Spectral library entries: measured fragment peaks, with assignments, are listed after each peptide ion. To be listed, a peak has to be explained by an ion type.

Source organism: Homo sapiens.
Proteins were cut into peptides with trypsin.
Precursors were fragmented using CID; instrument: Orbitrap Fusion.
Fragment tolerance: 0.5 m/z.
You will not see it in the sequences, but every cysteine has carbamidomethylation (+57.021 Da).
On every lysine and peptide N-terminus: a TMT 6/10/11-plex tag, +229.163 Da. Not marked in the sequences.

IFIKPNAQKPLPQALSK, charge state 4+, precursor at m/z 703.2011
463.35 (0.172) = y2
480.94 (0.326) = b4^2 or y9^3
646.90 (1.000) = b11^3
647.59 (0.346) = y4
775.42 (0.169) = y5
872.60 (0.651) = y6
873.68 (0.202) = y6 13C
925.77 (0.490) = y13^2
969.84 (0.229) = b11^2
1082.73 (0.123) = y8
Probability: 99%

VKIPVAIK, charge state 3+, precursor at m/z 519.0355
343.72 (0.479) = b2^2
376.32 (0.273) = y1
378.77 (0.071) = y5^2
400.25 (1.000) = b3^2
489.39 (0.200) = y2
498.50 (0.616) = b5^2
534.11 (0.347) = b6^2
560.44 (0.421) = y3
561.48 (0.115) = y3 13C
590.36 (0.111) = b7^2
614.12 (0.197) = y7^2
659.51 (0.104) = y4
756.60 (0.746) = y5
757.56 (0.330) = y5 13C
799.62 (0.088) = b3
Probability: 99%

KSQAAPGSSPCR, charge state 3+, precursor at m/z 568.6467
380.70 (0.082) = y7^2
401.83 (0.344) = b3^2
415.20 (0.079) = y3-NH3
437.40 (0.701) = b4^2
472.99 (1.000) = b5^2
562.93 (0.220) = precursor-H2O^3
593.46 (0.178) = b8^2
628.12 (0.254) = b9-H2O^2
637.05 (0.319) = b9^2
663.32 (0.067) = y6
760.40 (0.815) = y7
761.39 (0.272) = y7 13C
765.40 (0.070) = b11^2
774.70 (0.764) = a3
831.39 (0.131) = y8
832.35 (0.066) = y8 13C
902.51 (0.074) = y9
944.65 (0.187) = b5
945.57 (0.080) = b5 13C
Probability: 99%

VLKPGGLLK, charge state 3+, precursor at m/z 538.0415
329.27 (0.179) = b1
376.33 (0.160) = y1
400.42 (1.000) = b3^2
442.33 (0.123) = b2
471.50 (0.131) = y2-H2O
477.43 (0.118) = b5^2
489.36 (0.126) = y2
562.59 (0.259) = b7^2
618.81 (0.137) = b8^2
642.61 (0.662) = y8^2
659.49 (0.146) = y4
813.60 (0.603) = y6
814.59 (0.302) = y6 13C
Probability: 99%

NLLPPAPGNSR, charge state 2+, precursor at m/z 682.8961
344.24 (0.113) = b1
376.29 (0.024) = y3
429.34 (0.060) = a2
457.34 (0.318) = b2
458.33 (0.065) = b2 13C
513.22 (0.025) = y5-NH3
530.28 (0.050) = y5
542.44 (0.046) = a3
570.43 (0.775) = b3
571.38 (0.188) = b3 13C
667.43 (0.065) = b4
674.18 (0.092) = precursor-H2O^2
698.40 (0.049) = y7
777.34 (0.021) = y8-H2O
778.40 (0.049) = y8-NH3
795.43 (1.000) = y8
796.45 (0.416) = y8 13C
835.54 (0.057) = b6
836.54 (0.025) = b6 13C
908.59 (0.121) = y9
909.58 (0.072) = y9 13C
1021.59 (0.055) = y10
1022.65 (0.023) = y10 13C
Probability: 99%